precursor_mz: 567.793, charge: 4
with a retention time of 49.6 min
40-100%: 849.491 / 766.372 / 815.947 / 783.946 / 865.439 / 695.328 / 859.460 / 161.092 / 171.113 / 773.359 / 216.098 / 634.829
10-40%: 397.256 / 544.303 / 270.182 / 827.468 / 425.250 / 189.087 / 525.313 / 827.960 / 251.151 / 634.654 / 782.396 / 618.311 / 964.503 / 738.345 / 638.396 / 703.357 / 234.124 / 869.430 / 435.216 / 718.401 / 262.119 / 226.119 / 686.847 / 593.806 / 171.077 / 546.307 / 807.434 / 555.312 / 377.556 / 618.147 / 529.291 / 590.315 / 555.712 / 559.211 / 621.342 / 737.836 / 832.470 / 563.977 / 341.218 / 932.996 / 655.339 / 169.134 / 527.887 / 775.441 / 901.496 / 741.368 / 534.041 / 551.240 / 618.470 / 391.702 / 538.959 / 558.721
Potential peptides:
1. TSTNFSPM[Oxidation]R[Dimethyl]PQQPNLQHLK	35%
Ions assigned:
- 161.092: a(2)
- 171.077: b(2)-H2O
- 189.087: b(2)
- 397.256: y(3)
- 425.250: y(7)^2
- 525.313: y(4)
- 544.303: y(13)^3
- 551.240: b(5)
- 638.396: y(5)
- 782.396: int(PM[Oxidation]R[Dimethyl]PQQ)
- 783.946: y(13)-CH4SO^2
- 807.434: y(13)-NH3^2
- 815.947: y(13)^2
- 832.470: y(7)-NH3
- 849.491: y(7)
- 859.460: y(14)^2
- 932.996: y(15)^2

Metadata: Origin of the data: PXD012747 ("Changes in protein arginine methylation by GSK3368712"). organism=Homo sapiens. Digested with trypsin. Fragmentation = HCD.